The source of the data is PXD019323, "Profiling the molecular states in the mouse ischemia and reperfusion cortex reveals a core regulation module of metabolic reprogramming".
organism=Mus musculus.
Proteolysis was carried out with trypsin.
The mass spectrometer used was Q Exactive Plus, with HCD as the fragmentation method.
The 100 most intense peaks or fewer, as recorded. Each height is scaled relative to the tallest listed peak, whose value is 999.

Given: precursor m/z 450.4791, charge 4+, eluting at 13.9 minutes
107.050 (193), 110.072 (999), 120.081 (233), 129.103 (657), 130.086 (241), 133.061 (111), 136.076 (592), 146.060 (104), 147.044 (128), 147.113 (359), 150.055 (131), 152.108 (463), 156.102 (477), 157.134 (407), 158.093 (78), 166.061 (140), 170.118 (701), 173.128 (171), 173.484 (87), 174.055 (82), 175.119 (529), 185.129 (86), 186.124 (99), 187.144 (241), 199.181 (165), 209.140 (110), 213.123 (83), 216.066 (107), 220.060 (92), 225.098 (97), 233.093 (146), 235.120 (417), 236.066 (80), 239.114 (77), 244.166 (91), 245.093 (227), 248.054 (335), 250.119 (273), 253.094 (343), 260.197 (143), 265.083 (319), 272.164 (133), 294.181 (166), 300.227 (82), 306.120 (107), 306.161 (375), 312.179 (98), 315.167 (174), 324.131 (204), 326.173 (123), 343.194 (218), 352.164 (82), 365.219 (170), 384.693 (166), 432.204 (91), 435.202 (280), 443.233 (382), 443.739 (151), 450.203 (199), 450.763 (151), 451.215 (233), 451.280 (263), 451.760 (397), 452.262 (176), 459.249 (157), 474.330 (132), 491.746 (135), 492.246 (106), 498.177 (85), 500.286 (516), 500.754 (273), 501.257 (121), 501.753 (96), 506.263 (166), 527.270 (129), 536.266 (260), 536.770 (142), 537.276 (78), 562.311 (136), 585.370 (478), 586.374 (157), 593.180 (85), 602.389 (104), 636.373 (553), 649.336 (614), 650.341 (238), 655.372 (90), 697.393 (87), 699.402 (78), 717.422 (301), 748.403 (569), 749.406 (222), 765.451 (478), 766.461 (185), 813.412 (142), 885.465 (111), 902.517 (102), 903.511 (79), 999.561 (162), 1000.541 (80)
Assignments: 147.113 [y1] | 260.197 [y2] | 474.330 [y3] | 602.389 [y4] | 765.451 [y5] | 902.517 [y6] | 999.561 [y7] | 500.286 [y7(2+)] | 129.103 [y1-H2O] | 130.086 [y1-NH3] | 506.263 [internal YQK[hydroxyisobutyryl]] | 110.072 [imm H] | 136.076 [imm Y] | 766.461 [y5 M+1]
Proposed peptide: NTHC[Carbamidomethyl]SSLPHYQK[hydroxyisobutyryl]LK 0.75
Measured neutral mass: 1797.887 Da